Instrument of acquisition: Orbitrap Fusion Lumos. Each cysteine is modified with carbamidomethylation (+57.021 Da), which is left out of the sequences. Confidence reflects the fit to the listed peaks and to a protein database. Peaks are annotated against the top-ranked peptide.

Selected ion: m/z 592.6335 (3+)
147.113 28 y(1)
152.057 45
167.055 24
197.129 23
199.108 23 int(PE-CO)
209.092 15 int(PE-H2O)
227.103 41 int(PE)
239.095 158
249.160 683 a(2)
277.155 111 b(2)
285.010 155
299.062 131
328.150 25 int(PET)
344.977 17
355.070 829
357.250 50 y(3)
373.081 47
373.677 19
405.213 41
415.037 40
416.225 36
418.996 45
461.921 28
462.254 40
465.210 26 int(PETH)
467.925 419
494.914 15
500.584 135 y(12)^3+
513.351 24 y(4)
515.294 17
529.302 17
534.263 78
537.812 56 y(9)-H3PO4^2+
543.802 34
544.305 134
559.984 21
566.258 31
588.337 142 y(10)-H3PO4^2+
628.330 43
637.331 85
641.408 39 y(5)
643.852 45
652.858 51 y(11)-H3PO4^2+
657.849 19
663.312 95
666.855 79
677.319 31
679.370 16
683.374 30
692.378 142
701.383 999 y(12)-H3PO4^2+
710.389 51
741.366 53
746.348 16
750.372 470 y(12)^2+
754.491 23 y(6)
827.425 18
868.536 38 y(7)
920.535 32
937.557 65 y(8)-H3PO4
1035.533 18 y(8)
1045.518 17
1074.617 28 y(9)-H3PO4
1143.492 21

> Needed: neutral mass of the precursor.
1774.879 Da, obtained as 3 × (m/z − 1.00728).

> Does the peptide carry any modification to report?
Yes. Present: phosphorylation on S7.

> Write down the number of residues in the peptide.
The peptide has 14 residues.

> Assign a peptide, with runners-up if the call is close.
YIPETHS[+79.9663]NLQRPIK
Confidence in the match: high, 99%